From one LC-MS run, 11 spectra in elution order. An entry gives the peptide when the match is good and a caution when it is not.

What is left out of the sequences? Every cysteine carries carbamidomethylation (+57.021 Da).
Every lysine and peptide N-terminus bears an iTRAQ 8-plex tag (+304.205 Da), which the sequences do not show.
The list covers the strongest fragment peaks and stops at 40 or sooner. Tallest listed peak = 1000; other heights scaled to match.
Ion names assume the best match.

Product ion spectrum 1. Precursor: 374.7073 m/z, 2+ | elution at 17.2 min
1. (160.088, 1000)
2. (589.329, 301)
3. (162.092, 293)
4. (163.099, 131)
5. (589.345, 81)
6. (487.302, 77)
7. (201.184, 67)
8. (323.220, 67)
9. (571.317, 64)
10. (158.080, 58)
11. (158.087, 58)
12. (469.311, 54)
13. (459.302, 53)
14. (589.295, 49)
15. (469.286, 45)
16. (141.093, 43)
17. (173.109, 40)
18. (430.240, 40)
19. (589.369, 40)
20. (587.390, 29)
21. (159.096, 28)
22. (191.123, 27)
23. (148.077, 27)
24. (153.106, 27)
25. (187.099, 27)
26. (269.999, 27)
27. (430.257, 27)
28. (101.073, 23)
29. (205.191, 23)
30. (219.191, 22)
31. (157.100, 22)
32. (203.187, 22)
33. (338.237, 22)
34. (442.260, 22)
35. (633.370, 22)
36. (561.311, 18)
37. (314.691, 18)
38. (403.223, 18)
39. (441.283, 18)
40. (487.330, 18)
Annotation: -
Proposed peptide: unknown

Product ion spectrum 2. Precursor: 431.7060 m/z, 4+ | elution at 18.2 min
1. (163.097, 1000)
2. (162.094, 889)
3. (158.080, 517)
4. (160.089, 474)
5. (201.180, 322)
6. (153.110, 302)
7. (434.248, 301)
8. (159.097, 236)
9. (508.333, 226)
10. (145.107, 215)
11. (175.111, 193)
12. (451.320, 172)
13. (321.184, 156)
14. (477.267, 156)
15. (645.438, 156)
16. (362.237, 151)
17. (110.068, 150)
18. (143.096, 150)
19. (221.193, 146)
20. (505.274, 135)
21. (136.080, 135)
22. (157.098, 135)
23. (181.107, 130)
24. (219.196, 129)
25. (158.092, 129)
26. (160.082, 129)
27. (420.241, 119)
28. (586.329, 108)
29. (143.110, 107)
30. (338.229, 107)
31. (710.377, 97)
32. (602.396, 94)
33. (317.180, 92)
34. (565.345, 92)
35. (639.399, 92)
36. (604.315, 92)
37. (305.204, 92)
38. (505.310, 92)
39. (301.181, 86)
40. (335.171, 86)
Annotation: -
Proposed peptide: none found

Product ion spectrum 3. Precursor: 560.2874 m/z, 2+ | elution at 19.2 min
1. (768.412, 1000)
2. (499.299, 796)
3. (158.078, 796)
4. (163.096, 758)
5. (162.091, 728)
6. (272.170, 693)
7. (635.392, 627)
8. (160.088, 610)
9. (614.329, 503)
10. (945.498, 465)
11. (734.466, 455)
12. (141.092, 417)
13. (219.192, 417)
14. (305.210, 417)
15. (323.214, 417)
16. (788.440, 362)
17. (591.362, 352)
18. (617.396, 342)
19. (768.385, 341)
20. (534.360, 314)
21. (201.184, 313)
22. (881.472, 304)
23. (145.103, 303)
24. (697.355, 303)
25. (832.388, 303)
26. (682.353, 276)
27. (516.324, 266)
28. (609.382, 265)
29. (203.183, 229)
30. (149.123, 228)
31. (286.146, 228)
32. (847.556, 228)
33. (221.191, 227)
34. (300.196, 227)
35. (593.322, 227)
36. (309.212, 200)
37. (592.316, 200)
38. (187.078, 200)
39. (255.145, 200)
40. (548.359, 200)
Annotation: -
Proposed peptide: no confident match

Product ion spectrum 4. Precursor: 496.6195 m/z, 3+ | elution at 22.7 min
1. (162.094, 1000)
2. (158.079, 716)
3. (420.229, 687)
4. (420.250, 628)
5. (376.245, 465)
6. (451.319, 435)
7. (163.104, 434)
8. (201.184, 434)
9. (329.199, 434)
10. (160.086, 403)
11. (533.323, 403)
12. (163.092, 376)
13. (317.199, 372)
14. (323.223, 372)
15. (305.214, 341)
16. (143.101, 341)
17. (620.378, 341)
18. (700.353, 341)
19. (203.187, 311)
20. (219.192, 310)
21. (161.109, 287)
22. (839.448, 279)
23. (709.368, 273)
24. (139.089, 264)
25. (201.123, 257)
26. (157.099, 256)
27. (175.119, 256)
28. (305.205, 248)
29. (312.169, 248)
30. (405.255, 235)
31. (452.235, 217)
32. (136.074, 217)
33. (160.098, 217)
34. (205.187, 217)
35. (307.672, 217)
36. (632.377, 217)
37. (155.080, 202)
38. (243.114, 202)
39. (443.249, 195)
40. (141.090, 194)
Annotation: 420.229 y7-NH3²⁺ | 329.199 y3 | 533.323 b2 | 305.214 tag ion | 839.448 y7-NH3 | 175.119 y1 | 312.169 y3-NH3 | 307.672 y5²⁺
Proposed peptide: DIVIEERPGR 50%

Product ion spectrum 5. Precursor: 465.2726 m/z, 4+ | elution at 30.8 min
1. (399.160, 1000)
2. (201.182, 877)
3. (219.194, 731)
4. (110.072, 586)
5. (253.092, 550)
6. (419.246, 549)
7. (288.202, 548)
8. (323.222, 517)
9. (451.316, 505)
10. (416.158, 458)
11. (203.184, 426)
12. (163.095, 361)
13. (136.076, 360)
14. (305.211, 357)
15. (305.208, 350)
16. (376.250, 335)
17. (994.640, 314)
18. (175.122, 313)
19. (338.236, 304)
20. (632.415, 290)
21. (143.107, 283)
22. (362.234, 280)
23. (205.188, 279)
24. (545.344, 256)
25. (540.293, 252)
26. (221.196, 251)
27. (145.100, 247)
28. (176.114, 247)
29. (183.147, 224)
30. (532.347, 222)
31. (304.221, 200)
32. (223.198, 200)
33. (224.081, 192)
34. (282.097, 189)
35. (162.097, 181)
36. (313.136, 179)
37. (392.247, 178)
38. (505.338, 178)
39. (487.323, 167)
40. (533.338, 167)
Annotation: 110.072 H immonium | 288.202 y2 | 305.211 tag ion | 376.250 b1 | 175.122 y1 | 545.344 y5
Proposed peptide: ALTTSTSPLHSGLIR 35%

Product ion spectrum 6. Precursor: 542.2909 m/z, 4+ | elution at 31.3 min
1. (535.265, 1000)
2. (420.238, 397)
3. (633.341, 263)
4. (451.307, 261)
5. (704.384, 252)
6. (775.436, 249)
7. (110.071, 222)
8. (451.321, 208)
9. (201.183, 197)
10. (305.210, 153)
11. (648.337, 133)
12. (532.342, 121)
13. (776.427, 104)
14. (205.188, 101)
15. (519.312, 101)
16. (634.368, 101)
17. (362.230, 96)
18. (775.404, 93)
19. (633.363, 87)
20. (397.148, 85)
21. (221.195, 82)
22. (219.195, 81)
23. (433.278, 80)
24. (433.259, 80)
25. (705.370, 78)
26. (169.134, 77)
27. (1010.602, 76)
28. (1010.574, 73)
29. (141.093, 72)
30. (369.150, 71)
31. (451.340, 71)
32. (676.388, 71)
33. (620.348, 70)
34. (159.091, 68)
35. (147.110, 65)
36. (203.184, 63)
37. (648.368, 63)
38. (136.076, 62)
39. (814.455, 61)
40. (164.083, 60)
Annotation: 535.265 b2 | 420.238 b1 | 110.071 H immonium | 451.321 y1 | 305.210 tag ion | 1010.574 y6 | 620.348 a3 | 814.455 y4
Proposed peptide: DDILNGSHPVSFEK 55%

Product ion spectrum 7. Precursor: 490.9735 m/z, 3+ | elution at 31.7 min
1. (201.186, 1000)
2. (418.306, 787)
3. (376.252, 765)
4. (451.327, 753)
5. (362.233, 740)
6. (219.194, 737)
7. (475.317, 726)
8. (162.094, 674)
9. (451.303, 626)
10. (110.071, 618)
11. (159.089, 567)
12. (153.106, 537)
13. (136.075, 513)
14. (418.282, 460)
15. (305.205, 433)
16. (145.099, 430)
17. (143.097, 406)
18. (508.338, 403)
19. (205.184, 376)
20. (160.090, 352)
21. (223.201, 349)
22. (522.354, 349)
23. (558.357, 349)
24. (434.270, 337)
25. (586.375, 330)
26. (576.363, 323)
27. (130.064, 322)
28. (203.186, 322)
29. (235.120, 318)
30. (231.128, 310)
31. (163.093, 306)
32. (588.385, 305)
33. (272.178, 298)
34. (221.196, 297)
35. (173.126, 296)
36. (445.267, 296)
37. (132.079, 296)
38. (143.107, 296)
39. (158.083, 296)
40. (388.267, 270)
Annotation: -
Proposed peptide: unassigned

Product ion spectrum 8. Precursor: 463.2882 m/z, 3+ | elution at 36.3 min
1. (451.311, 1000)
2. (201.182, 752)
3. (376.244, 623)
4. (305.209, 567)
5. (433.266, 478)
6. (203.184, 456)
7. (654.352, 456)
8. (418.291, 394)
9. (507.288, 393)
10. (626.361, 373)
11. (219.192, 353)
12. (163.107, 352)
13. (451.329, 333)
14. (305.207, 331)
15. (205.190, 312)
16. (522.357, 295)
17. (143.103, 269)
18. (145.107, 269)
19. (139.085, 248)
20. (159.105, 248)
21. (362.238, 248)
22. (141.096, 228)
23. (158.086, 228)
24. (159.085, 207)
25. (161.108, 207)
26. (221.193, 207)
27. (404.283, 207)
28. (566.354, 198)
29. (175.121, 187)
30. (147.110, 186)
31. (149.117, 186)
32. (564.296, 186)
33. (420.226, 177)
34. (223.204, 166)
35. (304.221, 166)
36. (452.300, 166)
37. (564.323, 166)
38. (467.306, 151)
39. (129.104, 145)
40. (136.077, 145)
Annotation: 451.311 y1 | 376.244 b1 | 305.209 tag ion | 654.352 b3 | 507.288 b2 | 626.361 a3 | 522.357 y2
Proposed peptide: AMFLVAK 60%

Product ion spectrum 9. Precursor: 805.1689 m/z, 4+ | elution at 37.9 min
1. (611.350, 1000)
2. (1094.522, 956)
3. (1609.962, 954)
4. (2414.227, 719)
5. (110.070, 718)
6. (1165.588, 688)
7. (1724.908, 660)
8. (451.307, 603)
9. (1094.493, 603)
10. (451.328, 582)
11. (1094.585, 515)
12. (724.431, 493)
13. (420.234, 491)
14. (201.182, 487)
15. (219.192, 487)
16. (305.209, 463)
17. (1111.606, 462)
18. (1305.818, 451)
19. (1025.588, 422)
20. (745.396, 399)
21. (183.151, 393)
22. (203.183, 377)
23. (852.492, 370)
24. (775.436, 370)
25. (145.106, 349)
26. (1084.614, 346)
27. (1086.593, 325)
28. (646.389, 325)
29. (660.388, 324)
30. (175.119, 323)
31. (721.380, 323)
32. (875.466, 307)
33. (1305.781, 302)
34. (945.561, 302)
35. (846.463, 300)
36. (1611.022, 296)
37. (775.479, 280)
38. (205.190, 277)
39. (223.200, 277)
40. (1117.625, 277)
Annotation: 611.350 y2 | 110.070 H immonium | 1724.908 b14 | 724.431 y3 | 420.234 b1 | 305.209 tag ion | 1025.588 b6 | 852.492 y4 | 775.436 b4 | 721.380 b11²⁺
Proposed peptide: DIIEHLNTSGGPADTSDPLQQICK 90%
Mass error: -2.5 ppm

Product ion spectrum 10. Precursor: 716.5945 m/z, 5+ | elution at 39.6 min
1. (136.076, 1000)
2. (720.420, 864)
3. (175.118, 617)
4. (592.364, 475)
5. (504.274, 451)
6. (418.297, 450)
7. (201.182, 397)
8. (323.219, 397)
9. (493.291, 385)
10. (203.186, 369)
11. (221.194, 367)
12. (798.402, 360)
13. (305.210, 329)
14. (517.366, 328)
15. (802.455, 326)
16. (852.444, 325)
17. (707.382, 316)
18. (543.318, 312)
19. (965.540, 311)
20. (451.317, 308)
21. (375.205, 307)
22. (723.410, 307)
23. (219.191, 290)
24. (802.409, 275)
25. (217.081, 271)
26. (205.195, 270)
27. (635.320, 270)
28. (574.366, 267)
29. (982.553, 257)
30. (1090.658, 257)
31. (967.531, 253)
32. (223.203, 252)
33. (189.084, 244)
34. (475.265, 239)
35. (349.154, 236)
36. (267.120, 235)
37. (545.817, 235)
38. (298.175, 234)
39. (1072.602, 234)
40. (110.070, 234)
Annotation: 720.420 b4 | 592.364 b3 | 493.291 b2 | 451.317 y1 | 110.070 H immonium
Proposed peptide: TSVQFQNFSPTVVHPGDLQTQLAVQTK 35%

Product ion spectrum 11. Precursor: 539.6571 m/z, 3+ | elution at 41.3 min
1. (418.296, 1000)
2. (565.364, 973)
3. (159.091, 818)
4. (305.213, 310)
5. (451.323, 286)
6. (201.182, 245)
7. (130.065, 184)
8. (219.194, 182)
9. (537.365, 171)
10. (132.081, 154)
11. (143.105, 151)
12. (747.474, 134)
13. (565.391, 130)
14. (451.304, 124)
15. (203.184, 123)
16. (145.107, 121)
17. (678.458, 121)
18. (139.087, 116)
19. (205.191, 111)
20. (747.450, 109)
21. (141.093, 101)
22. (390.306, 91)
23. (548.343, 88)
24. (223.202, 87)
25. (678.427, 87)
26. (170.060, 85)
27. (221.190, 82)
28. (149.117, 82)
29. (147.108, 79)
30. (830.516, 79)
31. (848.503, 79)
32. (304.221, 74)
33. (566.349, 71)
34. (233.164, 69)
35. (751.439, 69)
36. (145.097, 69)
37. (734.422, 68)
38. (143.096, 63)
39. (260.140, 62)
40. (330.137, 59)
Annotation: 418.296 b1 | 565.364 b2 | 159.091 W immonium | 305.213 tag ion | 537.365 a2 | 747.474 b4-H2O | 751.439 y3
Proposed peptide: IFLSTWNK 90%
Mass error: -3.3 ppm

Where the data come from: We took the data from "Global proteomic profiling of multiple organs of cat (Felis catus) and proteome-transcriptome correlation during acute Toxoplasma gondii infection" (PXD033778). Species of origin: Felis catus. Conditions of this sample: time: 7 days post-infection. Digestion enzyme: trypsin. Source instrument: TripleTOF 5600.